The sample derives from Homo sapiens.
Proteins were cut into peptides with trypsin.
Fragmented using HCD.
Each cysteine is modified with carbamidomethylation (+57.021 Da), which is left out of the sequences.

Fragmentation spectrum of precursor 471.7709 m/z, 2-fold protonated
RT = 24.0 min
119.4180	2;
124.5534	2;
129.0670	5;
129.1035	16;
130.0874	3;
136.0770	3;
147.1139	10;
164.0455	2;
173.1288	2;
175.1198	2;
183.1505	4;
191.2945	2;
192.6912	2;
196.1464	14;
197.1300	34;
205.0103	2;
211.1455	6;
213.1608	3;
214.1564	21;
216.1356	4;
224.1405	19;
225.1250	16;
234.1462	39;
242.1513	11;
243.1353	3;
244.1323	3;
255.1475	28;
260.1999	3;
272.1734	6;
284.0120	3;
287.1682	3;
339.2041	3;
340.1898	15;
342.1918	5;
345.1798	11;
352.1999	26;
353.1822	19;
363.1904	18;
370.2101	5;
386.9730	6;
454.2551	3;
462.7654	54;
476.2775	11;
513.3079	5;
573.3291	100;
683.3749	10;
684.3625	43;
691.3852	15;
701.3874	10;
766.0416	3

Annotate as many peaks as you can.
y1 +K 147.1139, y2 +S 234.1462, y3 +E 363.1904, y4 +L 476.2775, y5 +P 573.3291, y5 2+ 287.1682, y6 +Q 701.3874, b2 +QL 242.1513, b3 +Q 370.2101, y1-H2O 129.1035, y1-NH3 130.0874, y2-H2O 216.1356, y3-H2O 345.1798, y6-H2O 683.3749, y6-NH3 684.3625, y6-H2O 2+ 342.1918, b2-H2O 224.1405, b2-NH3 225.1250, b3-H2O 352.1999, b3-NH3 353.1822, b6-H2O 691.3852, a2 214.1564, precursor-H2O 2+ 462.7654, int PL-CO 183.1505, int PL 211.1455, int LE 243.1353, int LQP 339.2041, int PLE 340.1898

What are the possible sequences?
QLQPLESK
Chance of being right: 0.99